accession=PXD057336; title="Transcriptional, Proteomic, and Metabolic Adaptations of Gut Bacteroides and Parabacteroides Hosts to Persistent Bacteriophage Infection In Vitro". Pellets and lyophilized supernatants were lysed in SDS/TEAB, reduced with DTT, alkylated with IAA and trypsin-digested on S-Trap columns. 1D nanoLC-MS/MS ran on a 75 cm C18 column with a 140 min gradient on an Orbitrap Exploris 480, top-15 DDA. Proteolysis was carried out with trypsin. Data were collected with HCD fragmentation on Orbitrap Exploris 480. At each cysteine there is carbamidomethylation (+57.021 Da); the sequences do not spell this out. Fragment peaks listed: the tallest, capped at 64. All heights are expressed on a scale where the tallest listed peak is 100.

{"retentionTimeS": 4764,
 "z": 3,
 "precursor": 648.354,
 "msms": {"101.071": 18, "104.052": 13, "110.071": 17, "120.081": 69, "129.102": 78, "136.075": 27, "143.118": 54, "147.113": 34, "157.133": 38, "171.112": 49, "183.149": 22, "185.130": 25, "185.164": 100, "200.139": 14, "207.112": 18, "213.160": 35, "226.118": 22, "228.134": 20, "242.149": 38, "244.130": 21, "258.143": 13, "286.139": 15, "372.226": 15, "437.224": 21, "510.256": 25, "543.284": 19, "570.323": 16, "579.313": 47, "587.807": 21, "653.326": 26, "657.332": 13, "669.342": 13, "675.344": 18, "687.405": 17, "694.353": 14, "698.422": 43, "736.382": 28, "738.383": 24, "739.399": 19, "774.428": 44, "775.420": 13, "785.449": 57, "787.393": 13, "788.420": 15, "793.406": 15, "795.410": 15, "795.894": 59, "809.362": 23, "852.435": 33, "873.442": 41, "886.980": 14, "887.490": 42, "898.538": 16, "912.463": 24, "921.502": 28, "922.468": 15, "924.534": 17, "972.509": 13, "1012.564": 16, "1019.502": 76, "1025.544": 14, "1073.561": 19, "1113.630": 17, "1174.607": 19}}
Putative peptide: GLALNIDKVPIDDPATYK (high, 90%)
Modifications: none
Share of listed intensity explained: 26%
Cleavages seen: 6 of 17
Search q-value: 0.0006
Precursor neutral mass: 1942.040 Da
Order taken from the database: G1-L2, L4-V9, P10-I11, P14-Y17
Matched peaks: 129.10 y1-H2O | 136.08 imm Y | 143.12 a2 | 147.11 y1 | 171.11 b2 | 242.15 b3 | 510.26 y9(2+) | 579.31 y5 | 809.36 y7 | 886.98 y16(2+) | 1019.50 y9
Probable co-eluting peptide: VLNDKFGILDGLMTTVHSTTATQK [z=4] - 213.16 b2 | 570.32 b5 | 736.38 y7 | 873.44 y8 | 972.51 y9 | 1073.56 y10 | 1174.61 y11